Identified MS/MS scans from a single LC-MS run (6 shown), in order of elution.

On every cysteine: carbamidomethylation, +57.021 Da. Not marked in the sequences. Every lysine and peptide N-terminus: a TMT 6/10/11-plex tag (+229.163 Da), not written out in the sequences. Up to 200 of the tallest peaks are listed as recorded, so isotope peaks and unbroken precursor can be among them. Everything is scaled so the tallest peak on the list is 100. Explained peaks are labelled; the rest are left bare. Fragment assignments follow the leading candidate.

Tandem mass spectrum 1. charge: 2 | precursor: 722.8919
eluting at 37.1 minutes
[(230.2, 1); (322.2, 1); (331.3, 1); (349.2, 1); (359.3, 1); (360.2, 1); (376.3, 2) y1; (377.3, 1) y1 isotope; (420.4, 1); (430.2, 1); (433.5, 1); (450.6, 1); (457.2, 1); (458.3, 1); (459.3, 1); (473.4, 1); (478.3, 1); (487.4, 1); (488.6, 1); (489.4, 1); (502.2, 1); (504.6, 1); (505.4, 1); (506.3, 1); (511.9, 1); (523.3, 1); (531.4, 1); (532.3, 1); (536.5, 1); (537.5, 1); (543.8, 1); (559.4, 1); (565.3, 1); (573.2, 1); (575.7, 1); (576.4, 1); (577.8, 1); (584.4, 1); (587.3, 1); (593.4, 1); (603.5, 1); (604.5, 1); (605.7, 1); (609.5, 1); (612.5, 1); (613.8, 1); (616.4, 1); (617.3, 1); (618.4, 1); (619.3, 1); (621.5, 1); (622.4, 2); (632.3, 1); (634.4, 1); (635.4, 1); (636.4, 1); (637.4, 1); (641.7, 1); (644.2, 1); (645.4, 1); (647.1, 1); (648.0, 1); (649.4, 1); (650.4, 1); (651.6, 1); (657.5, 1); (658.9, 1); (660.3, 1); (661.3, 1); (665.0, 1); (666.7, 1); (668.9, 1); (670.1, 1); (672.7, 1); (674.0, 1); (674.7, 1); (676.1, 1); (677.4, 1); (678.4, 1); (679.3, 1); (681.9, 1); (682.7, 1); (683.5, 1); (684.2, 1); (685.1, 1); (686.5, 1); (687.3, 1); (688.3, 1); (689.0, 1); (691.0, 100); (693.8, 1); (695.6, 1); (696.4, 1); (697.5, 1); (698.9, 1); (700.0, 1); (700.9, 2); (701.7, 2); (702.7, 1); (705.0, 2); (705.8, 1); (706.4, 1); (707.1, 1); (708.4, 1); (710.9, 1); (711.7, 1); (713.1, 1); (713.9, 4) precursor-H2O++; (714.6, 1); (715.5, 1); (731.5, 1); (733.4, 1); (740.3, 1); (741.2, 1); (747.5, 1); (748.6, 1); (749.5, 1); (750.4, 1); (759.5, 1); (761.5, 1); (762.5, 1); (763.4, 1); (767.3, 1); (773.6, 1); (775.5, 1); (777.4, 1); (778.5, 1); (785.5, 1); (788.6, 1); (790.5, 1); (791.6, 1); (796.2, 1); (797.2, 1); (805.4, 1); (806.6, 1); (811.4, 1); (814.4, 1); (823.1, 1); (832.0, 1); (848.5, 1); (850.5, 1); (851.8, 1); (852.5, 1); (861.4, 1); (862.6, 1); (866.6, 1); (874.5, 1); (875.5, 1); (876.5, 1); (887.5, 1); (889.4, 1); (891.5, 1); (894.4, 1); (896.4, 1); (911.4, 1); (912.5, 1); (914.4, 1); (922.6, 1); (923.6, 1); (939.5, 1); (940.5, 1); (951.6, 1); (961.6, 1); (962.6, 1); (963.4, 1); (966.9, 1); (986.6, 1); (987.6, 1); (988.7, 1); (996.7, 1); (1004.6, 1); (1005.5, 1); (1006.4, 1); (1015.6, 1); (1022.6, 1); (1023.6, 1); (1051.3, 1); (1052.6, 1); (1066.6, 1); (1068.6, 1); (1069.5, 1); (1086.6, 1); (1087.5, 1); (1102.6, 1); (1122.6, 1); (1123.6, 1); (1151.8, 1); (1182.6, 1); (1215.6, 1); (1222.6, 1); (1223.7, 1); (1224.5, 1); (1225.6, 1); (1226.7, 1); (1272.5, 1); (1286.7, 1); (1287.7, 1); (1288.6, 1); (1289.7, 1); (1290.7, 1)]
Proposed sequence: EATEVYM[+15.9949]K - 90%
Modified residues: oxidation on M7; Intensity explained: 4%; Neutral mass: 1443.769 Da

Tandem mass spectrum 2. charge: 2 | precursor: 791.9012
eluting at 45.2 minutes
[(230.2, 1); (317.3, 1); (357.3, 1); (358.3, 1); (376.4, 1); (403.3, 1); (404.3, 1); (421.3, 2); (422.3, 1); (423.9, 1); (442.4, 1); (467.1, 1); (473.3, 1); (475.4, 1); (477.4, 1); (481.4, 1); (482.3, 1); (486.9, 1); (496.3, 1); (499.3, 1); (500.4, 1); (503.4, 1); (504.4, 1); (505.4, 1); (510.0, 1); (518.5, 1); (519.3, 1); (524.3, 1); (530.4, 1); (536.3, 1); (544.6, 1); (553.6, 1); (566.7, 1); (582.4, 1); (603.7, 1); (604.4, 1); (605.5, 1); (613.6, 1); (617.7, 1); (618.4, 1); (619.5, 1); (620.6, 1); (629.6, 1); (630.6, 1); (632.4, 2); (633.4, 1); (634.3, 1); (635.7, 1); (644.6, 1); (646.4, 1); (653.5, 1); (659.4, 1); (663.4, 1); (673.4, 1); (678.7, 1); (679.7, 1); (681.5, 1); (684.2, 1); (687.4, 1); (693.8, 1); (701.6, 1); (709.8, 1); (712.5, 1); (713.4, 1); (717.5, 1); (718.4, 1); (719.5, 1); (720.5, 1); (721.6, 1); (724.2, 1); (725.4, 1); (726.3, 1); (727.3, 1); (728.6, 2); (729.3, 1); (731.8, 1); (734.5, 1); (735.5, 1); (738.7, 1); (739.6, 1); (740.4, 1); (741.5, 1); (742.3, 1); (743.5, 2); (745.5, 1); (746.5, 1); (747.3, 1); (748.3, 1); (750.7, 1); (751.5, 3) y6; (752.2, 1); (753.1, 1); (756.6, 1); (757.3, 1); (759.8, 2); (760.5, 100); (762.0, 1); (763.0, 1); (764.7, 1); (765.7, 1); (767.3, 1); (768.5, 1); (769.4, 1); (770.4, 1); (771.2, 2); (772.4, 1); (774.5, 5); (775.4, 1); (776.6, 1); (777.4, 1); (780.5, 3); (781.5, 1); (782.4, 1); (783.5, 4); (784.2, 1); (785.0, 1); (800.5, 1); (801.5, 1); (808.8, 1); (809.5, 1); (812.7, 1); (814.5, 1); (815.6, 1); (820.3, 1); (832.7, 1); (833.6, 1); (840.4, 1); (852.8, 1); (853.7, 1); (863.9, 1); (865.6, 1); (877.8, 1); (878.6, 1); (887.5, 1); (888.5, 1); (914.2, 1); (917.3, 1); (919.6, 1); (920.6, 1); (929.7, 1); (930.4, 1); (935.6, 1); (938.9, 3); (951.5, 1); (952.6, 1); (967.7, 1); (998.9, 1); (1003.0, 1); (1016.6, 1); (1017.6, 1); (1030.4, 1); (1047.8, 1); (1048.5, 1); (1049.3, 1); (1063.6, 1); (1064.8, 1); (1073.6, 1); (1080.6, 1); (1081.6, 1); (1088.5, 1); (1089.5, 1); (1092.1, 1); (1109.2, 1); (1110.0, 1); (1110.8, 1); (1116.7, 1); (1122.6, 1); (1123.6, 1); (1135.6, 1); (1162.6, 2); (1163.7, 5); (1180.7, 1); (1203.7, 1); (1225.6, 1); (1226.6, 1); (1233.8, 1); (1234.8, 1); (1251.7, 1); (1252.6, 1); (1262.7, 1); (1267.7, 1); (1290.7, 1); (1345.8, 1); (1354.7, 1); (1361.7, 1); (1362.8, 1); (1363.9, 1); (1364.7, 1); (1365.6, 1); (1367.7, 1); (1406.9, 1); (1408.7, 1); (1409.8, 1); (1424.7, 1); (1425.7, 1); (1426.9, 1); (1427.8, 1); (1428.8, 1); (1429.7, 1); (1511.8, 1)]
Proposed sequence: SSVESLSQDVM[+15.9949]R - 90%
Modified residues: oxidation on M11; Intensity explained: 1%; Neutral mass: 1581.788 Da

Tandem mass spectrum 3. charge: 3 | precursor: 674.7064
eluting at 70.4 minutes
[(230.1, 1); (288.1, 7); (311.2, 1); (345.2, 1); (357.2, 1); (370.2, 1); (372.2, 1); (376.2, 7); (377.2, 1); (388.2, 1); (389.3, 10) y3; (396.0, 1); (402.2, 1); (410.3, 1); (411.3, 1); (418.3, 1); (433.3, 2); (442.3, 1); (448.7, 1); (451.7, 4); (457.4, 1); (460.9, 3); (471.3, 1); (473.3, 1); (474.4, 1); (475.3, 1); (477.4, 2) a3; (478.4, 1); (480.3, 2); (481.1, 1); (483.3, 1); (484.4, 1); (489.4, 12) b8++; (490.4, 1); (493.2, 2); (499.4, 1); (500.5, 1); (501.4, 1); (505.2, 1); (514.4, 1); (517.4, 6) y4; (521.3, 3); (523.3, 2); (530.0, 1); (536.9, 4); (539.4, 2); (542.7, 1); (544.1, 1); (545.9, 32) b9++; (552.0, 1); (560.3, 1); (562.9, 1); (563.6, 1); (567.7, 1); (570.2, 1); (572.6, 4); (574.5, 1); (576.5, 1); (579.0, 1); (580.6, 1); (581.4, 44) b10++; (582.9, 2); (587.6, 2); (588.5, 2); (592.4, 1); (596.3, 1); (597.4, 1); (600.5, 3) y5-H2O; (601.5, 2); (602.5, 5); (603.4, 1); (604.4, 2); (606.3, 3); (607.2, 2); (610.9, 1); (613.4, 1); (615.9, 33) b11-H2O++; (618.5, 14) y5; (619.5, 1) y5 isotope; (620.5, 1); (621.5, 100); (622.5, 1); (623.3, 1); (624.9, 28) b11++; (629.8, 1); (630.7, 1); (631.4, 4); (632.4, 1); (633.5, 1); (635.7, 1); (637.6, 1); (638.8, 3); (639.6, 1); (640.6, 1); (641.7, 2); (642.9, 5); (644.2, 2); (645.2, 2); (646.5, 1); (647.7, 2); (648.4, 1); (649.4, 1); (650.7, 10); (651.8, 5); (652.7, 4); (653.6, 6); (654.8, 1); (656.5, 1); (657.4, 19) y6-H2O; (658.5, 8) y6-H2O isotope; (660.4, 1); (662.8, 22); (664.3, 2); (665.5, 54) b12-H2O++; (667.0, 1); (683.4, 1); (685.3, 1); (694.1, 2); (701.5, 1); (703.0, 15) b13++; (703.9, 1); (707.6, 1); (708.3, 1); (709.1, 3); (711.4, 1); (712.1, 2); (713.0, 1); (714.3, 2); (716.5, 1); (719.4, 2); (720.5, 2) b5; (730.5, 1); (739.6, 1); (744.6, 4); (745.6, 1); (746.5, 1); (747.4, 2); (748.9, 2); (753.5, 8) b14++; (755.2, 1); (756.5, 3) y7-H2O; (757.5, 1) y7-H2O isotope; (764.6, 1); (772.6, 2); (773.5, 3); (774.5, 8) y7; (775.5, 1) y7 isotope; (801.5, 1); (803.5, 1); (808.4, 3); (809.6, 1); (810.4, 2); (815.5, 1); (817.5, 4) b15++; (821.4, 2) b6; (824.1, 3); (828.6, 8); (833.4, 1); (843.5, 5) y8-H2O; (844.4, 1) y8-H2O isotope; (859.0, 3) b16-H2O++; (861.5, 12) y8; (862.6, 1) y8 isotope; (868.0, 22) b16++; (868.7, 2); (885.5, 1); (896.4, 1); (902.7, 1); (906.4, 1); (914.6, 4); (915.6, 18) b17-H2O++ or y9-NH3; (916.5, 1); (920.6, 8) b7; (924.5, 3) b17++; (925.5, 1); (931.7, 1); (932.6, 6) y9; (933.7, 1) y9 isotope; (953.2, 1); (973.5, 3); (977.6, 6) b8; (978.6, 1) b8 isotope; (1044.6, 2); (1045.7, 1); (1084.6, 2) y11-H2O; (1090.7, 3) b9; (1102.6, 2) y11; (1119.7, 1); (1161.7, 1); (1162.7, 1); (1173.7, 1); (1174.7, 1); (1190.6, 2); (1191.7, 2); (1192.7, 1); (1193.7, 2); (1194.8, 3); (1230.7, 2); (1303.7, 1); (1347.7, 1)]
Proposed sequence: STSSQTVGLASVGTQTIR - 99%
Modified residues: only the fixed ones; Intensity explained: 51%; Neutral mass: 2021.097 Da

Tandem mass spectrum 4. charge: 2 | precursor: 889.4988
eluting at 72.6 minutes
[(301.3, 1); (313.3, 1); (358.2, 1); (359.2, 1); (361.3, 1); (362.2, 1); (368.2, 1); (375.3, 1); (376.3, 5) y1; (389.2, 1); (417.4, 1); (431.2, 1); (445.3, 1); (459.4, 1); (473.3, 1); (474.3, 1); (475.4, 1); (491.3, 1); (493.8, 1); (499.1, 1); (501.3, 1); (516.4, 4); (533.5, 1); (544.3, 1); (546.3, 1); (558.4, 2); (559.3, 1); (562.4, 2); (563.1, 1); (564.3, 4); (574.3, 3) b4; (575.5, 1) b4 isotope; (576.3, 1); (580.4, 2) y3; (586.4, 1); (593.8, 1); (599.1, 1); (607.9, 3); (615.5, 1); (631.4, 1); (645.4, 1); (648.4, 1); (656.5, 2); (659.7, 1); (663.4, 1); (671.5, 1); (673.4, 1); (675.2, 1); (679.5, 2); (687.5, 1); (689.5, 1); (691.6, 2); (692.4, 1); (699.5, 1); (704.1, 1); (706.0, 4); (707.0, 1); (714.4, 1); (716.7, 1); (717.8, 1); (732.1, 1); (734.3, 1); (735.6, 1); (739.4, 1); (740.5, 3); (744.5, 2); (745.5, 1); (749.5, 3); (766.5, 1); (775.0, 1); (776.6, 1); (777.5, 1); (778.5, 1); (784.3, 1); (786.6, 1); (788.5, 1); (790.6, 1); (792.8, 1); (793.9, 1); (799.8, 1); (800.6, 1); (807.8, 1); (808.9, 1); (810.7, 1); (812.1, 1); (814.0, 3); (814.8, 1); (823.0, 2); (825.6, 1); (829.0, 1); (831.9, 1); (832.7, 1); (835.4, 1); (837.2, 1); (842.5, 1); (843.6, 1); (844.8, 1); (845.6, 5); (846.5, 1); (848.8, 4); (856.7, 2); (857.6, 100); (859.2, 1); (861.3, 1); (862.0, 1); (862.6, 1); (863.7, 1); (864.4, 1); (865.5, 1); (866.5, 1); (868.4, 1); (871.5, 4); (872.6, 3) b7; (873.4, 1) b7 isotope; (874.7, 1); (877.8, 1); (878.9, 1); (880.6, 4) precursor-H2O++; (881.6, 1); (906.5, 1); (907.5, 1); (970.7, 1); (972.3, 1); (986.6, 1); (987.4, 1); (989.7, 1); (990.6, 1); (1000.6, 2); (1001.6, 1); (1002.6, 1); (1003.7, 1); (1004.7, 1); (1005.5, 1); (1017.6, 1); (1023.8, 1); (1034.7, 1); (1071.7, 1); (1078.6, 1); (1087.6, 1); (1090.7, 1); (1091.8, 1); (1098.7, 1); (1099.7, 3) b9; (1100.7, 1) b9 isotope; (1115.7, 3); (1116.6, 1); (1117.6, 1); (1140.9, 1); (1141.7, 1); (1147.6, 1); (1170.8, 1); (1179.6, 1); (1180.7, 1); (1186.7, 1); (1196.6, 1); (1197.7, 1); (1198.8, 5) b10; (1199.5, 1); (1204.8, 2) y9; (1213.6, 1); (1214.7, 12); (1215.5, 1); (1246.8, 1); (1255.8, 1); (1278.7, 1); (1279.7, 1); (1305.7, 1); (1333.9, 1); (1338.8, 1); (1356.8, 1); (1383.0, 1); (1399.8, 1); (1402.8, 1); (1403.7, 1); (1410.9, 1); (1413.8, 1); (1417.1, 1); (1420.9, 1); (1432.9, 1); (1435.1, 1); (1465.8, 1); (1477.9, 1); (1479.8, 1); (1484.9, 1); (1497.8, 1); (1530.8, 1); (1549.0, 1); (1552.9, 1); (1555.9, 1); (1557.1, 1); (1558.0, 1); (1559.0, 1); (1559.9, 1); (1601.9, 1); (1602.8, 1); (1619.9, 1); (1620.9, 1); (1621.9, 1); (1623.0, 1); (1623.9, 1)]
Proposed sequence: AGSEGLQQVVGM[+15.9949]K - 90%
Modified residues: oxidation on M12; Intensity explained: 10%; Neutral mass: 1776.983 Da

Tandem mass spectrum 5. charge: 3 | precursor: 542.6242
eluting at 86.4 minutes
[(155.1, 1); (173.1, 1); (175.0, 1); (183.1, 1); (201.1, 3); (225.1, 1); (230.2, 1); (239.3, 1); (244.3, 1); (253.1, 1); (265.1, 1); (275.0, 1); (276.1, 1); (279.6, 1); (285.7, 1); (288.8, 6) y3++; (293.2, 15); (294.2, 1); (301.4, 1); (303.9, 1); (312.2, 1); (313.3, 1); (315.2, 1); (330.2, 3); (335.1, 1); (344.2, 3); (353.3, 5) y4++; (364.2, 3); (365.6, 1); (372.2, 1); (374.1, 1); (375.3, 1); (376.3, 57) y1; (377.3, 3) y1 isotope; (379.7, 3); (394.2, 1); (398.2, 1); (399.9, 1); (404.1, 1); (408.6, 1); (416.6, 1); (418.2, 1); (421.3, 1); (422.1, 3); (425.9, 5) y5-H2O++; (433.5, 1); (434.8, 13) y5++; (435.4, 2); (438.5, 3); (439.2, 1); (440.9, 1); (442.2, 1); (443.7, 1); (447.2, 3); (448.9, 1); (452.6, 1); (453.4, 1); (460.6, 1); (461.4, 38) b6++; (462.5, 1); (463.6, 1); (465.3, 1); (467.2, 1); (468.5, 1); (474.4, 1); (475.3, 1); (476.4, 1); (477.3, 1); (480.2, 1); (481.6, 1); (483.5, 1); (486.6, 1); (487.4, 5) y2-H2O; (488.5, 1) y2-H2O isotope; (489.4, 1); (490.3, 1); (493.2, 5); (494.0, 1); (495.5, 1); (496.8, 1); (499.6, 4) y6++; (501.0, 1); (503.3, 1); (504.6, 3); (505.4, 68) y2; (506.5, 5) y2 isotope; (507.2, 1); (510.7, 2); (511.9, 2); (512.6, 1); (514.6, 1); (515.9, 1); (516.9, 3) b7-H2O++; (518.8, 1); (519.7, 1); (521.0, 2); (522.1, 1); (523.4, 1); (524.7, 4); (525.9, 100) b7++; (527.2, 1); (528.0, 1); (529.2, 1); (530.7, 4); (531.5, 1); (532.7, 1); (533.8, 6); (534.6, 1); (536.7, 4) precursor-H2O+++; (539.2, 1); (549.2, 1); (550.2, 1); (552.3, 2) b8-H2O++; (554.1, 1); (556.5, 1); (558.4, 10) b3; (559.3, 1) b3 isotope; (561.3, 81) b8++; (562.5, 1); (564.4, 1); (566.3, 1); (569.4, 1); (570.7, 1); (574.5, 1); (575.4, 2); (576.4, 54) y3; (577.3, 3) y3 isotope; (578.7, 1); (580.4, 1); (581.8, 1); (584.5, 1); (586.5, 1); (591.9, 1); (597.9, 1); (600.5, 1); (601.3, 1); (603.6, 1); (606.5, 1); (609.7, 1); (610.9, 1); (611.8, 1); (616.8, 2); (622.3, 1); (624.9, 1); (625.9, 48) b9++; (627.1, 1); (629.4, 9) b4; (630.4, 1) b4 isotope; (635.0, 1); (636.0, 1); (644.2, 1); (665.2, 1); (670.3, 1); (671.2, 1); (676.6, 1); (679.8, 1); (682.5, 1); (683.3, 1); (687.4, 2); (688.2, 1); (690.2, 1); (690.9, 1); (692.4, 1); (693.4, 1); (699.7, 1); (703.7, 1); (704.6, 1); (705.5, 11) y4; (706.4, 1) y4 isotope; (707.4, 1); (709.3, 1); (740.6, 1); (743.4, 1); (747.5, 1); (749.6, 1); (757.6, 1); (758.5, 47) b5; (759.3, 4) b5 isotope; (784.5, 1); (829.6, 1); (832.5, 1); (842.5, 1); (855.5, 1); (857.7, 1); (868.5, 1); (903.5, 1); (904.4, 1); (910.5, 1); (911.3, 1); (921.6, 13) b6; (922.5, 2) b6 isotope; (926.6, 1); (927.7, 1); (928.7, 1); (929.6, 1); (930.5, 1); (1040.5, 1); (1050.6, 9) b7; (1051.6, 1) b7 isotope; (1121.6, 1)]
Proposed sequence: AAWAEYEAEK - 99%
Modified residues: only the fixed ones; Intensity explained: 79%; Neutral mass: 1624.851 Da

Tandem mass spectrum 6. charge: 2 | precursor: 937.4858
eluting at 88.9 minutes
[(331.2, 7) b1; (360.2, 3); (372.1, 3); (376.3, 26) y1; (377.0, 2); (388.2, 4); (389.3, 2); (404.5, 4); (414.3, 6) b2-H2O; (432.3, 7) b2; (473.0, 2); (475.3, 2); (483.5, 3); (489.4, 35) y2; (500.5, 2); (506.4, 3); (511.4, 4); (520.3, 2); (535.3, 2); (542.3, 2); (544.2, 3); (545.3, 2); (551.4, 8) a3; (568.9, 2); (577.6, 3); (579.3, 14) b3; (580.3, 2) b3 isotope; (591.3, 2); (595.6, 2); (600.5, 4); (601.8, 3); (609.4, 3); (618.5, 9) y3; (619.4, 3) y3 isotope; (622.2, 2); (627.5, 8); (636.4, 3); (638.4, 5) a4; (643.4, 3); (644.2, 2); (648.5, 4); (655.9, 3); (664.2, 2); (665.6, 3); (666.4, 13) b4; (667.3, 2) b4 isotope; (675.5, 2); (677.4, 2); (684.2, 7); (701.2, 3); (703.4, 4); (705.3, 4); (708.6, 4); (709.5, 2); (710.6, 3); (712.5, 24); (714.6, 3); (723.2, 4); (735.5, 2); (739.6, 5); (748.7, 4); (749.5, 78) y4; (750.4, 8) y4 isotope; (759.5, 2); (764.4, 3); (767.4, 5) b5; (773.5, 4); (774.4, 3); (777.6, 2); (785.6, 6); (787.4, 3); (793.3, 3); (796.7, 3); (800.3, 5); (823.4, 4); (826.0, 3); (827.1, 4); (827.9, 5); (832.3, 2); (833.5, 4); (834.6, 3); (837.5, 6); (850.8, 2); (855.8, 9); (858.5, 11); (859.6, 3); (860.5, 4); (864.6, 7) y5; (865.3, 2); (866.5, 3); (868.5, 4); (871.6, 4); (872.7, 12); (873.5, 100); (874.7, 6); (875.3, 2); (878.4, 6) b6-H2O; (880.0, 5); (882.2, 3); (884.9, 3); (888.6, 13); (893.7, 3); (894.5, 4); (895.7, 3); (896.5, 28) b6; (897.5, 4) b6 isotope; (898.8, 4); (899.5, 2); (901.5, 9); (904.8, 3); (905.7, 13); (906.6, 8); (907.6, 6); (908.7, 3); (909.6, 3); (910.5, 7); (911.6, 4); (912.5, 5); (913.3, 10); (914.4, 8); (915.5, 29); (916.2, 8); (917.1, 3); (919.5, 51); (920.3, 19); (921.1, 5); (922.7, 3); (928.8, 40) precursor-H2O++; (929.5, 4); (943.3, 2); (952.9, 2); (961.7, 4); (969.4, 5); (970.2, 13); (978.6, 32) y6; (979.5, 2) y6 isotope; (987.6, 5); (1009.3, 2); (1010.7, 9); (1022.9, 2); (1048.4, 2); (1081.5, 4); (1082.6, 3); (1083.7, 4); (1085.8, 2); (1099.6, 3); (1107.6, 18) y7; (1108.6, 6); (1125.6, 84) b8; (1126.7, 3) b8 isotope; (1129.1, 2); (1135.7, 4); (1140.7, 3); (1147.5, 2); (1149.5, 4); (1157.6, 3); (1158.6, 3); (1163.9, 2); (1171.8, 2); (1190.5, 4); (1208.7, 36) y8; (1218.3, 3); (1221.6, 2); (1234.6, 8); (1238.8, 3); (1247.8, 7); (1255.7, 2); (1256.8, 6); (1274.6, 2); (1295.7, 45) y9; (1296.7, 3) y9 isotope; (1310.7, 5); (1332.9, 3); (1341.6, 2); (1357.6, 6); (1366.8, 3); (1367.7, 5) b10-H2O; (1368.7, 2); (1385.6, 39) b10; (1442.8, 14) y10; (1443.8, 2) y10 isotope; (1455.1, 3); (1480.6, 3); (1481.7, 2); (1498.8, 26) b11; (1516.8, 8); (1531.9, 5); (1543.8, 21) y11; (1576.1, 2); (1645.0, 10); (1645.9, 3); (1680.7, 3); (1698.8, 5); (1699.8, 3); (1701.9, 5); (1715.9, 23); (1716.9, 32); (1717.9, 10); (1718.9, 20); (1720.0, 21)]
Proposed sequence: TTFSTENDMEIK - 99%
Modified residues: only the fixed ones; Intensity explained: 41%; Neutral mass: 1872.957 Da

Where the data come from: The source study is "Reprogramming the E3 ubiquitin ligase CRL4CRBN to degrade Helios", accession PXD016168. Taxon: Homo sapiens. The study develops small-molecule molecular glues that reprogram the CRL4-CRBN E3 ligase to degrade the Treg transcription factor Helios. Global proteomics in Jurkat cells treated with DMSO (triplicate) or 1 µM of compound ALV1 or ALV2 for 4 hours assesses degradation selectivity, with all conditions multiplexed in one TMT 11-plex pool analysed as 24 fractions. Sample conditions: run type: fraction series; strain: Jurkat; material: cells; health: T-cell acute lymphoblastic leukemia cell line; time: 4 hours; tmt channels: vehicle (DMSO) x3, ALV1 1 µM, ALV2 1 µM; fraction: 17. The proteins had been digested by trypsin. Spectra from Orbitrap Fusion Lumos, fragmentation method CID. Low-resolution MS/MS; allow 0.5 m/z on fragment masses.